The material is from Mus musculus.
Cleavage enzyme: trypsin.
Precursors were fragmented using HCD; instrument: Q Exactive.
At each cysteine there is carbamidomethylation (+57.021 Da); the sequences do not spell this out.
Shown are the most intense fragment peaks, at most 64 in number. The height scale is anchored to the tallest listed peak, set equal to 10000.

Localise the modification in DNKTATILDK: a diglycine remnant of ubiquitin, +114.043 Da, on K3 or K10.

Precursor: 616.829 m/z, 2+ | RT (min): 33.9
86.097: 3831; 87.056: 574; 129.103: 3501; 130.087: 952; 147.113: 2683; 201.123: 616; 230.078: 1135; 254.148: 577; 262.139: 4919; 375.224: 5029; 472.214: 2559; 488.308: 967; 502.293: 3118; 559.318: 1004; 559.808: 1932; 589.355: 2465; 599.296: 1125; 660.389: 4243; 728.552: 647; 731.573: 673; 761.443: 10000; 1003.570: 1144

Site = K3; peptide = DNK[+114.0429]TATILDK. Take y2 at 262.139, y3 at 375.224 and y7 at 761.443: this evidence fits K3 and not K10.

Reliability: confident
Assigned peaks: 86.097 = Imm-L/I | 87.056 = Imm-N | 129.103 = y1-H2O | 130.087 = y1-NH3 | 147.113 = y1 | 230.078 = b2 | 262.139 = y2 | 375.224 = y3 | 472.214 = b3 | 488.308 = y4 | 502.293 = y8 2+ | 559.318 = y9 2+ | 589.355 = y5 | 660.389 = y6 | 761.443 = y7 | 1003.570 = y8